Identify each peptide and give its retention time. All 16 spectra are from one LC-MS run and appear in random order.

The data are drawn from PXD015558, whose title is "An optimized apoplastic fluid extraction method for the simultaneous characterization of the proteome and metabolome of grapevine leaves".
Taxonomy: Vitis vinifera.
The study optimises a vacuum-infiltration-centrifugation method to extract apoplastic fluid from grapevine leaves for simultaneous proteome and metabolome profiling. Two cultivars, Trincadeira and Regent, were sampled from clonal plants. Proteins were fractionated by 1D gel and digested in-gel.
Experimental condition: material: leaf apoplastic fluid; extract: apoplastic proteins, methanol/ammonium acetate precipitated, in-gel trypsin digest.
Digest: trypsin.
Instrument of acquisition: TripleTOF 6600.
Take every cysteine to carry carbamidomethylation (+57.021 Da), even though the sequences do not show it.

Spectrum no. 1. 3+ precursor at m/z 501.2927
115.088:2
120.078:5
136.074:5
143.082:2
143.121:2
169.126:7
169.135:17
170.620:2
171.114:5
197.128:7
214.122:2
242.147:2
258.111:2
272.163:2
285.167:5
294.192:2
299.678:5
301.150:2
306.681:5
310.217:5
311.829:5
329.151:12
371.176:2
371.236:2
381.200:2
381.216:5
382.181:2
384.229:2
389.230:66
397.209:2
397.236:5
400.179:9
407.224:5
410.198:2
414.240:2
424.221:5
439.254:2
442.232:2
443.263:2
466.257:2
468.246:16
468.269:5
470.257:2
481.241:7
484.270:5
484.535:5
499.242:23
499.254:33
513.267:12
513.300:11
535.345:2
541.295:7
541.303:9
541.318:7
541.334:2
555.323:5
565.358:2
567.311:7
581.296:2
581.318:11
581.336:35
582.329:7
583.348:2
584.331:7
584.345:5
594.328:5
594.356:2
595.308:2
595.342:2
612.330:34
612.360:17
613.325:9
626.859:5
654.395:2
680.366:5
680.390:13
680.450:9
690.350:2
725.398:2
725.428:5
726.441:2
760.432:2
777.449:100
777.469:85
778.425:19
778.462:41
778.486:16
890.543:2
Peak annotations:
  294.192 y2
  381.216 y3
  468.246 y4
  581.336 y5
  680.390 y6
  777.449 y7
  389.230 y7 2+
  890.543 y8
  595.342 y11 2+
  468.269 y14 3+
  171.114 b2
  242.147 b3
  384.229 b5
  499.254 b6
  612.330 b7
  725.428 b8
  760.432 y7-NH3
  481.241 b6-H2O
  594.328 b7-H2O
  143.121 a2
  584.345 a7
  115.088 internal-AA-CO
  143.082 internal-AA
  169.135 internal-PV-CO
  197.128 internal-PV
  214.122 internal-AAA
  258.111 internal-AAD
  310.217 internal-IPV
  329.151 internal-AAAD
  439.254 internal-DLIP
  120.078 immonium F
  613.325 b7 isotope
  726.441 b8 isotope
  778.462 y7 isotope
Shortlist:
* VAAAADLIPVLSSFK (99%)
Elution time: 60.6 minutes

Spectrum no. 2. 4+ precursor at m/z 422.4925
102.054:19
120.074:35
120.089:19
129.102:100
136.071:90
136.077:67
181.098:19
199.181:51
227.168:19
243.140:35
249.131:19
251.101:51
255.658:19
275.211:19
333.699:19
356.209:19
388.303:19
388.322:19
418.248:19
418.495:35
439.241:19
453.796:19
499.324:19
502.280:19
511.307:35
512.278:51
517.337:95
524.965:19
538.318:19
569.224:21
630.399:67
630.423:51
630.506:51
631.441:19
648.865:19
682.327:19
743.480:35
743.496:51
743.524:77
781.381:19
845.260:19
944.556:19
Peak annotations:
  275.211 y2
  388.303 y3
  517.337 y4
  630.423 y5
  743.496 y6
  453.796 y7 2+
  511.307 y8 2+
  648.865 y10 2+
  538.318 b4
  333.699 b5 2+
  781.381 b6
  129.102 y1-H2O
  499.324 y4-H2O
  502.280 y8-H2O 2+
  418.248 prec-NH3 4+
  439.241 internal-KYF
  102.054 immonium E
  136.077 immonium Y
  418.495 prec-NH3 4+ isotope
Shortlist:
* VKYFQDYLIELKK (99%)
Elution time: 42.4 minutes

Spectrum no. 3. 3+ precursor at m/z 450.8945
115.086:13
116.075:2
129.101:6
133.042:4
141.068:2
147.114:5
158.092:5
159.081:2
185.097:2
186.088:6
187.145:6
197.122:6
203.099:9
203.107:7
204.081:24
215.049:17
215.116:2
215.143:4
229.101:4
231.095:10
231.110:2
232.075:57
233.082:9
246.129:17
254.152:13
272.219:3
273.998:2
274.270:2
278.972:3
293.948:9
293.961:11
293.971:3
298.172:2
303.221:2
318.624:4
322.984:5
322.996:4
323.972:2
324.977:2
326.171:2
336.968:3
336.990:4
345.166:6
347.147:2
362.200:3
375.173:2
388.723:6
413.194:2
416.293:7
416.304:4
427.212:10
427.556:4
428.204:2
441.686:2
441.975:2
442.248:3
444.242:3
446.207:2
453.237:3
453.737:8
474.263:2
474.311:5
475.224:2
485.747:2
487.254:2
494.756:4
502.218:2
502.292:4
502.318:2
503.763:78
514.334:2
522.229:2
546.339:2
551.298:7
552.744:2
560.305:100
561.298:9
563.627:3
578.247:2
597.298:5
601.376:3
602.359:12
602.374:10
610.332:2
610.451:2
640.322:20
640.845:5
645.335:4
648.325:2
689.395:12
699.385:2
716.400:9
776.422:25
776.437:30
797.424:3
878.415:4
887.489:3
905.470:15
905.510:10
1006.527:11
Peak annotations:
  147.114 y1
  303.221 y2
  416.293 y3
  602.359 y5
  689.395 y6
  776.422 y7
  388.723 y7 2+
  905.470 y8
  453.237 y8 2+
  1006.527 y9
  503.763 y9 2+
  560.305 y10 2+
  640.322 y11 2+
  427.212 y11 3+
  232.075 b2
  345.166 b3
  446.207 b4
  129.101 y1-H2O
  887.489 y8-H2O
  444.242 y8-H2O 2+
  494.756 y9-H2O 2+
  551.298 y10-H2O 2+
  428.204 b4-H2O
  204.081 a2
  187.145 internal-IT-CO
  203.107 internal-TE-CO
  215.143 internal-IT
  231.095 internal-TE
  375.173 internal-CIT
  133.042 immonium C(cam)
  233.082 b2 isotope
Shortlist:
* ACITESSGEIRK (99%)
Elution time: 17.6 minutes

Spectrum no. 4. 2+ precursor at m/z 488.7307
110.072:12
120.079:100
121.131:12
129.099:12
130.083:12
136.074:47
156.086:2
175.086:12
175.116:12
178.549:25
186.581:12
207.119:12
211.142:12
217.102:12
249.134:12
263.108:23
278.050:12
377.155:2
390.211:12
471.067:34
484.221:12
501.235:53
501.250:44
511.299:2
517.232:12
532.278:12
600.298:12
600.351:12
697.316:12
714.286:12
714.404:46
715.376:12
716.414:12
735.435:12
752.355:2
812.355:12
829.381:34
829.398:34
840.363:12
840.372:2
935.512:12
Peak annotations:
  175.116 y1
  501.250 y3
  600.298 y4
  829.381 y6
  263.108 b2
  377.155 b3
  484.221 y3-NH3
  697.316 y5-NH3
  812.355 y6-NH3
  120.079 immonium F
  136.074 immonium Y
Shortlist:
* FDNVYYR (98%)
Elution time: 27.7 minutes

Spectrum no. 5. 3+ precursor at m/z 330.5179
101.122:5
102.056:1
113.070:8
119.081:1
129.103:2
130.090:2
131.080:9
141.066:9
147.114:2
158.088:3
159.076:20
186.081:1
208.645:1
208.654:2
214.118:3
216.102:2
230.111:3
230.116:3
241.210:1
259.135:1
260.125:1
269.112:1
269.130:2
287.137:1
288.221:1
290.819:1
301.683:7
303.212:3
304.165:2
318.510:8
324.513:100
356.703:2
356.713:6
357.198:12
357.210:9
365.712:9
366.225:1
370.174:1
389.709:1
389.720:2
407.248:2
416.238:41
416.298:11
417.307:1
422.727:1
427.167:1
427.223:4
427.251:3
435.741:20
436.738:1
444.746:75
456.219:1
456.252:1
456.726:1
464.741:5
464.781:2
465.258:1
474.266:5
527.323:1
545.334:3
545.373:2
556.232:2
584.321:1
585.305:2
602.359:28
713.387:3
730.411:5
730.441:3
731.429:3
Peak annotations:
  147.114 y1
  303.212 y2
  416.298 y3
  208.654 y3 2+
  545.334 y4
  602.359 y5
  301.683 y5 2+
  730.411 y6
  365.712 y6 2+
  416.238 y7 2+
  444.746 y8 2+
  159.076 b2
  260.125 b3
  129.103 y1-H2O
  130.090 y1-NH3
  527.323 y4-H2O
  713.387 y6-NH3
  356.713 y6-H2O 2+
  357.198 y6-NH3 2+
  435.741 y8-H2O 2+
  141.066 b2-H2O
  370.174 b4-H2O
  556.232 b6-H2O
  131.080 a2
  324.513 prec-H2O 3+
  230.111 internal-TQ
  287.137 internal-GTQ
  456.252 internal-GEIR
  102.056 immonium E
  417.307 y3 isotope
Shortlist:
* TGTQGEIRK (99%)
Elution time: 11.5 minutes

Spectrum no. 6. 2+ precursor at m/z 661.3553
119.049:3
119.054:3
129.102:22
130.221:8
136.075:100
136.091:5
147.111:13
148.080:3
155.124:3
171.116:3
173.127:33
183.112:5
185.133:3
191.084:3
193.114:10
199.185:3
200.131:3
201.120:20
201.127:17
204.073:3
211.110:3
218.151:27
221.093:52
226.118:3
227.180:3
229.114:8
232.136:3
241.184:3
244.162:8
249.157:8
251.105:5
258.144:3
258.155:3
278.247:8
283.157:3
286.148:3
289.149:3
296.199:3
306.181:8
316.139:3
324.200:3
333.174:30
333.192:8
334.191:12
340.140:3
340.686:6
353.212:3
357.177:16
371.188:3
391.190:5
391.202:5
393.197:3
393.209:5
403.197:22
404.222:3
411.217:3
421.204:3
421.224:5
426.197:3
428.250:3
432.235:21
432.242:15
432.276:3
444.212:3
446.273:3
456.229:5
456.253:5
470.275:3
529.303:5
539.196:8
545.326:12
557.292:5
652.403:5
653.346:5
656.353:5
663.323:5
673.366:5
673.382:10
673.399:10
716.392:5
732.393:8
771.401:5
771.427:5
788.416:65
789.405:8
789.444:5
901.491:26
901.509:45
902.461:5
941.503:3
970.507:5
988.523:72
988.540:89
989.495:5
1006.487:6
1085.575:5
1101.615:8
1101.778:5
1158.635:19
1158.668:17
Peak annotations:
  147.111 y1
  218.151 y2
  333.174 y3
  432.242 y4
  545.326 y5
  673.382 y6
  788.416 y7
  901.491 y8
  988.523 y9
  1101.615 y10
  1158.635 y11
  221.093 b2
  421.204 b4
  129.102 y1-H2O
  201.120 y2-NH3
  656.353 y6-NH3
  970.507 y9-H2O
  403.197 b4-H2O
  306.181 a3
  393.209 a4
  229.114 internal-ID
  258.144 internal-GLS
  357.177 internal-IDQ
  444.212 internal-SIDQ
  136.075 immonium Y
Shortlist:
* YGLSIDQLVDAK (99%)
Elution time: 49.2 minutes

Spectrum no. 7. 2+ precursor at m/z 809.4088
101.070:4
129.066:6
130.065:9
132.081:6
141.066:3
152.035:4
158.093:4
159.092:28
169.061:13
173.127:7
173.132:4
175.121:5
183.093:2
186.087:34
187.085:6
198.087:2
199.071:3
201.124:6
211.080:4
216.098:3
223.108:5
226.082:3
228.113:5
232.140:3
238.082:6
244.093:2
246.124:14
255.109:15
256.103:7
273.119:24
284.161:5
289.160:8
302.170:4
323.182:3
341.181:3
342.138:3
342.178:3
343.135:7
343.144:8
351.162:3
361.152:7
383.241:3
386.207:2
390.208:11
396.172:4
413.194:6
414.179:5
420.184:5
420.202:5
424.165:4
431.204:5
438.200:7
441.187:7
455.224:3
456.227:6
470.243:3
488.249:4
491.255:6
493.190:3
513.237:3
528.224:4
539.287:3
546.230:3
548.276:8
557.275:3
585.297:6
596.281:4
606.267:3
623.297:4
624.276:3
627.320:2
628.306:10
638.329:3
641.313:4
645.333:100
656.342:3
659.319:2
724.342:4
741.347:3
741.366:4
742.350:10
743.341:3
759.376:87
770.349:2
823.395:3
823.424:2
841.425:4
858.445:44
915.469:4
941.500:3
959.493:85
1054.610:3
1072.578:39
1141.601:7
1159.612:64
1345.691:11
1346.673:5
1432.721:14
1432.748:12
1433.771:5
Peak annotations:
  175.121 y1
  232.140 y2
  289.160 y3
  390.208 y4
  491.255 y5
  548.276 y6
  645.333 y7
  759.376 y8
  858.445 y9
  959.493 y10
  1072.578 y11
  1159.612 y12
  1345.691 y13
  1432.721 y14
  186.087 b2
  273.119 b3
  546.230 b5
  659.319 b6
  627.320 y7-H2O
  628.306 y7-NH3
  741.366 y8-H2O
  1141.601 y12-H2O
  169.061 b2-NH3
  255.109 b3-H2O
  441.187 b4-H2O
  528.224 b5-H2O
  641.313 b6-H2O
  742.350 b7-H2O
  743.341 b7-NH3
  841.425 b8-H2O
  158.093 a2
  173.127 internal-SL-CO
  198.087 internal-QS-H2O
  201.124 internal-SL
  216.098 internal-QS
  284.161 internal-SLT-H2O
  302.170 internal-SLT
  343.144 internal-SWS-H2O
  361.152 internal-SWS
  488.249 internal-WSLT
  101.070 immonium Q
  159.092 immonium W
  1346.673 y13 isotope
Shortlist:
* GQSWSLTVNPGTTGGR (99%)
Elution time: 36.5 minutes

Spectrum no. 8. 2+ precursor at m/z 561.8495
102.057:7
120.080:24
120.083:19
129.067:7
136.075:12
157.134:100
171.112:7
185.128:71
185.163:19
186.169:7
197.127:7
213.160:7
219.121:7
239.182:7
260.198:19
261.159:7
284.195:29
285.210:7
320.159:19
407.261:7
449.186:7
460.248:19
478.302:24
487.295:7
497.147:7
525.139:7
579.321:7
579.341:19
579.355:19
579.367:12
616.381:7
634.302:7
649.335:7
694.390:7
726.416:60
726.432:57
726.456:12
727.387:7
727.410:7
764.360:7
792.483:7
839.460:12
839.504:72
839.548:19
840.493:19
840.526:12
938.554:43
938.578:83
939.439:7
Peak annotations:
  260.198 y2
  407.261 y3
  478.302 y4
  579.355 y5
  726.416 y6
  839.504 y7
  938.578 y8
  185.128 b2
  284.195 b3
  157.134 a2
  185.163 internal-LV-CO
  213.160 internal-LV
  261.159 internal-LF
  320.159 internal-FTA
  120.080 immonium F
  840.493 y7 isotope
Shortlist:
* ALVLFTAFLK (99%)
Elution time: 63.7 minutes

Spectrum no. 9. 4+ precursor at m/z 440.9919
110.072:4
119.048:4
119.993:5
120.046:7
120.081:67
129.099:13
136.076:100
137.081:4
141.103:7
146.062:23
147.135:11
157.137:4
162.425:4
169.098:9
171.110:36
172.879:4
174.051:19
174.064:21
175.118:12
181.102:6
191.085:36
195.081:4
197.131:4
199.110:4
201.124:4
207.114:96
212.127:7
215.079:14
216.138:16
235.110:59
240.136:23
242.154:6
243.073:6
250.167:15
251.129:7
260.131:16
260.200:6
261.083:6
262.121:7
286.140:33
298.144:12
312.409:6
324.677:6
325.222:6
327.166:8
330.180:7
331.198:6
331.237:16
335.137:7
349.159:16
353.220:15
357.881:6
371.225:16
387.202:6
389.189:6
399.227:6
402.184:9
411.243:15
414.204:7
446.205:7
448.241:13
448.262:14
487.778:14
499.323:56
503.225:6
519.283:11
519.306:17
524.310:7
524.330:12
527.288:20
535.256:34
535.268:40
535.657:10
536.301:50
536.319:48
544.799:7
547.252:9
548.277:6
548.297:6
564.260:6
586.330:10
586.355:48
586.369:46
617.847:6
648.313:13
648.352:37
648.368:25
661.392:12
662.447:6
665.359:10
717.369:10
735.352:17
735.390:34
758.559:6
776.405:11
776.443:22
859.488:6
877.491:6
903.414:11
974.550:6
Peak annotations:
  175.118 y1
  411.243 y3
  524.330 y4
  661.392 y5
  331.198 y5 2+
  974.550 y8
  487.778 y8 2+
  536.301 y9 2+
  357.881 y9 3+
  617.847 y10 2+
  286.140 b3
  399.227 b4
  527.288 b5
  201.124 a2
  371.225 a4
  110.072 immonium H
  136.076 immonium Y
  137.081 immonium Y isotope
Shortlist:
* IDGLQYPAELHLVHR (99%)
Elution time: 39.6 minutes

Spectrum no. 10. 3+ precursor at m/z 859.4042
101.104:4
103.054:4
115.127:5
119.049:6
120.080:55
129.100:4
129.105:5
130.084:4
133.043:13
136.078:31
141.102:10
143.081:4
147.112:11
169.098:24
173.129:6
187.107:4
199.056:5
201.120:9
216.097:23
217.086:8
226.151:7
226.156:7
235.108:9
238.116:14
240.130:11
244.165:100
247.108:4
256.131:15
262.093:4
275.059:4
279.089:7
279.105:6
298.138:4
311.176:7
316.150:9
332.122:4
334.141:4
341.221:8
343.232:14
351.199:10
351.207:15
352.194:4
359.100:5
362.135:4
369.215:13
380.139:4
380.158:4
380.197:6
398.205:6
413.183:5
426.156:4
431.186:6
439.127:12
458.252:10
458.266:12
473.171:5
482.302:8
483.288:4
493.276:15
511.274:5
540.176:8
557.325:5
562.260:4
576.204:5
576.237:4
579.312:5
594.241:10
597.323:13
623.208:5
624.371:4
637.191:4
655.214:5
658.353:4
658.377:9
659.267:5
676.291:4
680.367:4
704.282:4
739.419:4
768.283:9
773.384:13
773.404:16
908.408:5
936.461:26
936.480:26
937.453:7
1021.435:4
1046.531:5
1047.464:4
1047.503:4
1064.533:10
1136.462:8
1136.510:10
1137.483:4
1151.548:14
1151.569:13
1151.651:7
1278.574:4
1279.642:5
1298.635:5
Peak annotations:
  147.112 y1
  244.165 y2
  343.232 y3
  458.266 y4
  557.325 y5
  658.377 y6
  773.404 y7
  936.461 y8
  1064.533 y9
  1151.548 y10
  1298.635 y11
  143.081 b2
  240.130 b3
  311.176 b4
  398.205 b5
  511.274 b6
  624.371 b7
  739.419 b8
  1278.574 b12
  129.100 y1-H2O
  130.084 y1-NH3
  226.156 y2-H2O
  1046.531 y9-H2O
  1047.503 y9-NH3
  380.197 b5-H2O
  493.276 b6-H2O
  483.288 a6
  141.102 internal-AP-CO
  169.098 internal-AP
  173.129 internal-SI-CO
  201.120 internal-SI
  216.097 internal-SQ
  217.086 internal-DT
  235.108 internal-FS
  238.116 internal-PAS-H2O
  256.131 internal-PAS
  298.138 internal-DTV-H2O
  316.150 internal-DTV
  362.135 internal-YDT-H2O
  369.215 internal-PASI
  380.139 internal-YDT
  439.127 internal-CYD
  482.302 internal-PASIL
  540.176 internal-DTCY
  597.323 internal-PASILD
  101.104 immonium K
  120.080 immonium F
  133.043 immonium C(cam)
  136.078 immonium Y
  937.453 y8 isotope
Shortlist:
* AAPASILDTCYDFSQYDTVDVPK (99%)
Elution time: 55.9 minutes

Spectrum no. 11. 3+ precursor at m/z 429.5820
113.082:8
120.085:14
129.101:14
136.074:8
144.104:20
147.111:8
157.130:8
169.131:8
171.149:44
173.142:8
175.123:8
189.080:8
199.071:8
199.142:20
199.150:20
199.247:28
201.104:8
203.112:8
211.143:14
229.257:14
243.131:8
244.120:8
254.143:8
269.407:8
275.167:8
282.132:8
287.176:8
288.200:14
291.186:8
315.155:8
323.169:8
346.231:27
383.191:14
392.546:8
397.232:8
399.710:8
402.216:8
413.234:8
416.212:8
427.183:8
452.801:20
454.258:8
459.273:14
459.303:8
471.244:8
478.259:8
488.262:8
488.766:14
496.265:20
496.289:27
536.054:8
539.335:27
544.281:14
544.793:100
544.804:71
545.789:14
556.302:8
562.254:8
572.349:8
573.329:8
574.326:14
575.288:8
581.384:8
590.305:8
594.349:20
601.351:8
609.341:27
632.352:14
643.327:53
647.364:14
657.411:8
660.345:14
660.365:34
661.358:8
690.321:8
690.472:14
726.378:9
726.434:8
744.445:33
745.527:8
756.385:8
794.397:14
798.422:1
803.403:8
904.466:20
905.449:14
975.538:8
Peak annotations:
  147.111 y1
  690.321 y5
  803.403 y6
  402.216 y6 2+
  904.466 y7
  975.538 y8
  488.262 y8 2+
  544.804 y9 2+
  594.349 y10 2+
  199.142 b2
  726.434 b7
  129.101 y1-H2O
  544.281 y4-NH3
  171.149 a2
Shortlist:
* VVLATLEEREK (99%)
Elution time: 26.7 minutes

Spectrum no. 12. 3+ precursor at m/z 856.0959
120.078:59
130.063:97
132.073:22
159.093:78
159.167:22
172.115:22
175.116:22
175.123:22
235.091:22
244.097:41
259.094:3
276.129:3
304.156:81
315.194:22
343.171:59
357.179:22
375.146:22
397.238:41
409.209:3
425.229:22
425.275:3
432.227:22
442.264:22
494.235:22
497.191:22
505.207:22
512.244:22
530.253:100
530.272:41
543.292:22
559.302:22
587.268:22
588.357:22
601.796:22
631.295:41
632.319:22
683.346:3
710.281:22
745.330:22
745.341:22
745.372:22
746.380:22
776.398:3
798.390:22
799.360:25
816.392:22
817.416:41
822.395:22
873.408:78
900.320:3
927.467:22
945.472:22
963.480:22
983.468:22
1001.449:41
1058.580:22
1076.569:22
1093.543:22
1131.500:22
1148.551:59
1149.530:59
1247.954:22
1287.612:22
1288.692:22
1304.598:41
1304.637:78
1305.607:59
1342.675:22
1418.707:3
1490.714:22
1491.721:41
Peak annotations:
  175.116 y1
  304.156 y2
  530.253 y4
  631.295 y5
  745.341 y6
  873.408 y7
  1001.449 y8
  1148.551 y9
  1304.637 y11
  1490.714 y12
  442.264 b4
  816.392 b8
  963.480 b9
  1076.569 b10
  1418.707 b13
  512.244 y4-H2O
  983.468 y8-H2O
  1131.500 y9-NH3
  1287.612 y11-NH3
  425.229 b4-NH3
  683.346 b7-H2O
  798.390 b8-H2O
  799.360 b8-NH3
  945.472 b9-H2O
  1058.580 b10-H2O
  315.194 a3
  259.094 internal-EE
  276.129 internal-FQ
  343.171 internal-WGV
  375.146 internal-SATD
  432.227 internal-GVFQ
  120.078 immonium F
  159.093 immonium W
Shortlist:
* QTLVSATDFIWGVFQQNTPEER (99%)
Elution time: 70.4 minutes

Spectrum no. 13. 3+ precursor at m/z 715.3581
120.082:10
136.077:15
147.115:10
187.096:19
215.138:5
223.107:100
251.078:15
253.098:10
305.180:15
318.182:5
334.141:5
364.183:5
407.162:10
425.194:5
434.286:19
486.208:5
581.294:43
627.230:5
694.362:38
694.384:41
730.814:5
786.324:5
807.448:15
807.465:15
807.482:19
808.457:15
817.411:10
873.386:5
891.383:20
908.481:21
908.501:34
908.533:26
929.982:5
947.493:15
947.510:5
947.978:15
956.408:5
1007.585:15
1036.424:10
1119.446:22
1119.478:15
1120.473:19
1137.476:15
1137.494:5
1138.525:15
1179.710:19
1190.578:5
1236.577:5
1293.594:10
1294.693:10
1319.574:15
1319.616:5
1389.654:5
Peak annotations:
  147.115 y1
  305.180 y3
  581.294 y5
  694.384 y6
  807.465 y7
  908.501 y8
  1007.585 y9
  1294.693 y12
  817.411 y15 2+
  947.493 y17 2+
  364.183 b3
  1036.424 b9
  1137.476 b10
  1236.577 b11
  1119.478 b10-H2O
  1319.574 b12-H2O
  223.107 a2
  215.138 internal-TI
  253.098 internal-DH
  334.141 internal-FEG
  120.082 immonium F
  136.077 immonium Y
  808.457 y7 isotope
  1120.473 b10-H2O isotope
Shortlist:
* SYLFSDHDATVTILFEGTK (99%)
Elution time: 54.9 minutes

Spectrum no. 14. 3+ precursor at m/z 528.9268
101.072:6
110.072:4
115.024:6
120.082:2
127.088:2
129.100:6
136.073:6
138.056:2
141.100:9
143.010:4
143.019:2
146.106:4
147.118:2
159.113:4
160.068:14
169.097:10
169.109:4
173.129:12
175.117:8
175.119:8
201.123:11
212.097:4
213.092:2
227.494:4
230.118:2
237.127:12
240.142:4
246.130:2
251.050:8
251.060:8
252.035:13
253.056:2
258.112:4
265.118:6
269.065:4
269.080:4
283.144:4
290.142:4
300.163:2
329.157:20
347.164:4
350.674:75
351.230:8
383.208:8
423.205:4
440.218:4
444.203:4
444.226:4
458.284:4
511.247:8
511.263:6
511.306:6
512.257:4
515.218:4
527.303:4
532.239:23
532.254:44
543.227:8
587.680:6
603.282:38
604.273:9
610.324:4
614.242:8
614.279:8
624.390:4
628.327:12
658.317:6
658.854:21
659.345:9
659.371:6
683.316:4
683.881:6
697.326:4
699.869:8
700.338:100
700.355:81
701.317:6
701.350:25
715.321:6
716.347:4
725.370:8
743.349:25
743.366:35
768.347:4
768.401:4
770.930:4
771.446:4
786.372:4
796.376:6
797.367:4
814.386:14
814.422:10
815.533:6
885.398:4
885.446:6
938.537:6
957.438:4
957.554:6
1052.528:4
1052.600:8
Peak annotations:
  175.119 y1
  290.142 y2
  347.164 y3
  532.254 y5
  603.282 y6
  700.338 y7
  350.674 y7 2+
  957.438 y10
  201.123 b2
  628.327 b6
  743.349 b7
  814.386 b8
  885.446 b9
  329.157 y3-H2O
  515.218 y5-NH3
  258.112 y5-NH3 2+
  683.316 y7-NH3
  440.218 b4-H2O
  511.247 b5-H2O
  610.324 b6-H2O
  725.370 b7-H2O
  796.376 b8-H2O
  797.367 b8-NH3
  173.129 a2
  141.100 internal-AP-CO
  169.097 internal-AP
  283.144 internal-PAN
  101.072 immonium Q
  512.257 b5-H2O isotope
  701.350 y7 isotope
Shortlist:
* TVQEAVDAAPANAGDR (99%)
Elution time: 23.1 minutes

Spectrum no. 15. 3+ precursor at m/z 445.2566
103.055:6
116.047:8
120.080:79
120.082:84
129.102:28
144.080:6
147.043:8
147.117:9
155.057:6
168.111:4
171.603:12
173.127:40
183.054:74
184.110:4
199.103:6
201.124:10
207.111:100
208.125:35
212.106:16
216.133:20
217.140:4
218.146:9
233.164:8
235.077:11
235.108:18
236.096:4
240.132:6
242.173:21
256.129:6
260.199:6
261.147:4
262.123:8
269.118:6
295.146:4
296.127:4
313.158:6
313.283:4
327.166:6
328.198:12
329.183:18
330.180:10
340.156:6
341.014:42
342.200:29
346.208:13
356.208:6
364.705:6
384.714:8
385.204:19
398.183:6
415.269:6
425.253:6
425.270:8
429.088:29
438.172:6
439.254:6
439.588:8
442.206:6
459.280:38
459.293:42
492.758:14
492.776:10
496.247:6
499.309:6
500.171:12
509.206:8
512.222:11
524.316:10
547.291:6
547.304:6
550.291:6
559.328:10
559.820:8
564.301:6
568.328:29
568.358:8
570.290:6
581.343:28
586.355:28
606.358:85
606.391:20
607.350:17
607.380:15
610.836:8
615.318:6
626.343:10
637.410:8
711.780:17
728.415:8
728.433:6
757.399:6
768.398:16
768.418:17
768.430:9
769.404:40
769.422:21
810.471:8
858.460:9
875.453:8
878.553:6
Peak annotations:
  147.117 y1
  218.146 y2
  346.208 y3
  459.293 y4
  606.358 y5
  810.471 y7
  610.836 y11 2+
  524.316 b5
  581.343 b6
  728.415 b7
  364.705 b7 2+
  875.453 b8
  129.102 y1-H2O
  201.124 y2-NH3
  328.198 y3-H2O
  329.183 y3-NH3
  564.301 b6-NH3
  356.208 b7-NH3 2+
  858.460 b8-NH3
  550.291 b10-NH3 2+
  439.254 prec-H2O 3+
  439.588 prec-NH3 3+
  340.156 internal-APNG
  120.080 immonium F
Shortlist:
* IKAPNGFFLQAK (90%)
Elution time: 36.1 minutes

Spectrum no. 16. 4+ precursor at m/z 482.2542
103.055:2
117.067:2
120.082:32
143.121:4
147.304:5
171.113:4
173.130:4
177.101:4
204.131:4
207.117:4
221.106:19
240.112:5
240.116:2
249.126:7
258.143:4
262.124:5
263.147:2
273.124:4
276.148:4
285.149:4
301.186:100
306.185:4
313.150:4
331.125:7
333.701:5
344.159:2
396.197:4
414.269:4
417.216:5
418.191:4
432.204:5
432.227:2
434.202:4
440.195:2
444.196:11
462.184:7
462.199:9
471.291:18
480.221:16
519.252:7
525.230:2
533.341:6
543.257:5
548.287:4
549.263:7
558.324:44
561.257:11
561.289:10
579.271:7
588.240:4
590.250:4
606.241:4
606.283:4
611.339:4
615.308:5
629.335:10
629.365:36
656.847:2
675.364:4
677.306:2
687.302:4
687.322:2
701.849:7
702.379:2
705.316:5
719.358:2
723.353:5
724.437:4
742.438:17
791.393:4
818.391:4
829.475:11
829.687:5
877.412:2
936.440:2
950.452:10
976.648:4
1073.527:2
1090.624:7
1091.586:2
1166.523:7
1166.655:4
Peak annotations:
  204.131 y2
  301.186 y3
  414.269 y4
  471.291 y5
  558.324 y6
  629.365 y7
  742.438 y8
  829.475 y9
  1090.624 y11
  249.126 b2
  480.221 b5
  579.271 b6
  723.353 b8
  950.452 b10
  611.339 y7-H2O
  306.185 y7-H2O 2+
  724.437 y8-H2O
  1073.527 y11-NH3
  462.199 b5-H2O
  561.257 b6-H2O
  705.316 b8-H2O
  818.391 b9-H2O
  1166.523 b12-H2O
  143.121 internal-GI-CO
  171.113 internal-GI
  258.143 internal-SGI
  285.149 internal-GIN
  432.227 internal-GINF
  120.082 immonium F
Shortlist:
* TFSGSVSGINFSLASGLPGK (99%)
Elution time: 53.0 minutes